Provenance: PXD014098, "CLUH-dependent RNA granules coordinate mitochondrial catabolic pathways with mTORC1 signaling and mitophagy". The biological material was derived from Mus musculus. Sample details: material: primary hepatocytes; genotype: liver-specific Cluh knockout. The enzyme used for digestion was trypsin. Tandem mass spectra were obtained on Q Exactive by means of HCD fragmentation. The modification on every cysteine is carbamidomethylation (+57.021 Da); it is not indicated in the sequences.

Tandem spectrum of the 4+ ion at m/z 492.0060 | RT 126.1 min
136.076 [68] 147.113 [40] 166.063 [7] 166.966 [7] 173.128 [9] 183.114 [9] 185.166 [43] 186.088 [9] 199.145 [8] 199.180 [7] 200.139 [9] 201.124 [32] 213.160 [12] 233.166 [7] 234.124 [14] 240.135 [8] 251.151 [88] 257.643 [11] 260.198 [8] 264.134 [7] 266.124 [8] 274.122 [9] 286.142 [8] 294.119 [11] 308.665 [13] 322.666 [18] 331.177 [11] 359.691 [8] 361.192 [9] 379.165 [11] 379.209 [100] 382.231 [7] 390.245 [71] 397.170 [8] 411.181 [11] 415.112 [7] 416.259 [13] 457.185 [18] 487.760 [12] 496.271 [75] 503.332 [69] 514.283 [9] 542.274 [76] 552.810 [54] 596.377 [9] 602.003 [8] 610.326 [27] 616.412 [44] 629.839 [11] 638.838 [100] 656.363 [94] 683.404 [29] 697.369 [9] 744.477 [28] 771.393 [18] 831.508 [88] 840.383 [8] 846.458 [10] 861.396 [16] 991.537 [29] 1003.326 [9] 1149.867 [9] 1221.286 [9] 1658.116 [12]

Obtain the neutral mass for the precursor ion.
1963.995 Da, found by subtracting 1.00728 from the m/z and multiplying the difference by 4.

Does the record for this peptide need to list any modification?
None.

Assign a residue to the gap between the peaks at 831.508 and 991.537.
Peak-to-peak difference 160.029; matches cysteine (C) with carbamidomethylation, residue mass 160.031.

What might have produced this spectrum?
IHQYFGDLCSQLLSRK [99%]

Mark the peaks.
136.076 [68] [imm Y] 147.113 [40] [y_1] 166.063 [7] [?] 166.966 [7] [?] 173.128 [9] [int. LS-CO] 183.114 [9] [int. LS-H2O] 185.166 [43] [?] 186.088 [9] [?] 199.145 [8] [?] 199.180 [7] [?] 200.139 [9] [?] 201.124 [32] [int. LS] 213.160 [12] [?] 233.166 [7] [?] 234.124 [14] [?] 240.135 [8] [?] 251.151 [88] [b_2] 257.643 [11] [?] 260.198 [8] [?] 264.134 [7] [?] 266.124 [8] [int. HQ] 274.122 [9] [int. LC] 286.142 [8] [int. GDL] 294.119 [11] [?] 308.665 [13] [?] 322.666 [18] [?] 331.177 [11] [?] 359.691 [8] [?] 361.192 [9] [?] 379.165 [11] [?] 379.209 [100] [b_3] 382.231 [7] [?] 390.245 [71] [y_3] 397.170 [8] [?] 411.181 [11] [?] 415.112 [7] [?] 416.259 [13] [y_7²⁺] 457.185 [18] [?] 487.760 [12] [y_8-NH3²⁺] 496.271 [75] [y_8²⁺] 503.332 [69] [y_4] 514.283 [9] [?] 542.274 [76] [b_4] 552.810 [54] [y_9²⁺] 596.377 [9] [?] 602.003 [8] [?] 610.326 [27] [y_10²⁺] 616.412 [44] [y_5] 629.839 [11] [y_11-H2O²⁺] 638.838 [100] [y_11²⁺] 656.363 [94] [?] 683.404 [29] [?] 697.369 [9] [?] 744.477 [28] [y_6] 771.393 [18] [?] 831.508 [88] [y_7] 840.383 [8] [?] 846.458 [10] [?] 861.396 [16] [b_7] 991.537 [29] [y_8] 1003.326 [9] [?] 1149.867 [9] [?] 1221.286 [9] [?] 1658.116 [12] [?]

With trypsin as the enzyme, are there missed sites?
Yes, 1: after R15.

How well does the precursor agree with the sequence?
Calculated m/z: 492.0057; error: +0.5 ppm.

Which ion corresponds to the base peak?
m/z 379.209 = b_3; the first 3 residues (IHQ), charge 1+.